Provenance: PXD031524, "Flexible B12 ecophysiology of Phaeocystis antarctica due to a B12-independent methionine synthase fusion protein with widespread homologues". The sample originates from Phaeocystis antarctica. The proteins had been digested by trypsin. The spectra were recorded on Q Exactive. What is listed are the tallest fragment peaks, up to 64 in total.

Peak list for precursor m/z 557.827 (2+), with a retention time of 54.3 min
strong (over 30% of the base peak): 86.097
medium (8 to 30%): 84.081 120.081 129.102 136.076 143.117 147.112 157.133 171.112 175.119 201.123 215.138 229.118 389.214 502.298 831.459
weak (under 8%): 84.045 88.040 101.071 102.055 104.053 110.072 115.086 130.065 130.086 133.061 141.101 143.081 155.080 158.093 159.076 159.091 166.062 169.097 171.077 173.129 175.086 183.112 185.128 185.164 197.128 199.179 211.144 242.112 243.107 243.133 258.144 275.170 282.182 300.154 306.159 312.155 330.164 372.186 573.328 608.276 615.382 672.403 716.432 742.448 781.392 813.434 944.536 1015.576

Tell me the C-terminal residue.
Lysine (K)

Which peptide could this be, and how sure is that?
VAIDTIINQK (99%)

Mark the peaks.
y1	147.112
y2	275.170
y3	389.214
y4	502.298
y5	615.382
y6	716.432
y7	831.459
y8	944.536
y9	1015.576
b2	171.112
y1-H2O	129.102
y1-NH3	130.086
y2-NH3	258.144
y3-NH3	372.186
y7-H2O	813.434
a2	143.117
int. AI-CO	157.133
int. AI	185.128
int. TI-H2O	197.128
int. ID-CO	201.123
int. TI	215.138
int. ID	229.118
int. NQ	243.107
int. AID	300.154
int. IDT-H2O	312.155
int. IDT	330.164
Imm-Q-NH3	84.045
Imm-K-NH3	84.081
Imm-L/I	86.097
Imm-D	88.040
Imm-Q	101.071

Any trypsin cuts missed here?
The peptide contains none.

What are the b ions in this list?
b2.

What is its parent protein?
ATP synthase subunit alpha (PANT1444_LOCUS12578, A0A7S0HS29), residues 230 to 239 (shared; other genes: 1).